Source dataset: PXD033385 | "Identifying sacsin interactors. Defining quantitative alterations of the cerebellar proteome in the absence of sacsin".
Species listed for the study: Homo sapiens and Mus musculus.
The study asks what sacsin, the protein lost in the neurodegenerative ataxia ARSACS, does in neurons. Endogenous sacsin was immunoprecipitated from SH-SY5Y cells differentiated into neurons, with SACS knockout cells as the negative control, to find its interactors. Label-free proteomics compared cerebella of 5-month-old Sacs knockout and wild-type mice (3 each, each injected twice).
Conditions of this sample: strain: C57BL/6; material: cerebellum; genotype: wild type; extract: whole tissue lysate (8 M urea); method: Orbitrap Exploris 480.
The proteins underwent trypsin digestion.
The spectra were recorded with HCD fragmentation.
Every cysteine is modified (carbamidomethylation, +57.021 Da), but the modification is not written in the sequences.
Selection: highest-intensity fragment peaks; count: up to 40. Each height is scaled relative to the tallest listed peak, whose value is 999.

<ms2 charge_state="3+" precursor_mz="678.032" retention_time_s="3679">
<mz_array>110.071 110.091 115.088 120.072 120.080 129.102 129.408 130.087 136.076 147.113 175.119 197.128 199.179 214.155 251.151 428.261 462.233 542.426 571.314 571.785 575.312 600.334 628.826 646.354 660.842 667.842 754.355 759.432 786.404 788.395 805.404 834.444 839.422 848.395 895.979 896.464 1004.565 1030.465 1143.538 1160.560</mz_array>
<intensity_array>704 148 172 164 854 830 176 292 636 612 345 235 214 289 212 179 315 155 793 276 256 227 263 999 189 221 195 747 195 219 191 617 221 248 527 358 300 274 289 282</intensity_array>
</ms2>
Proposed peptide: QILEREYNNLLALGTER [99%]
Formula: C88H146N26O29
Matched intensity: 38%
Backbone bonds with an ion: 8 of 16
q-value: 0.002
Residues whose order the peaks leave open: Q1-I2, E4-N9, G14-E16
Ion assignments: 136.08 (immonium Y), 175.12 (y1+), 214.16 (a2+), 462.23 (y4+), 571.79 (b9-H2O++), 575.31 (y5+), 628.83 (b10-NH3++), 646.35 (y6+), 759.43 (y7+), 839.42 (y14++), 895.98 (y15++), 1143.54 (b9-NH3+), 1160.56 (b9+)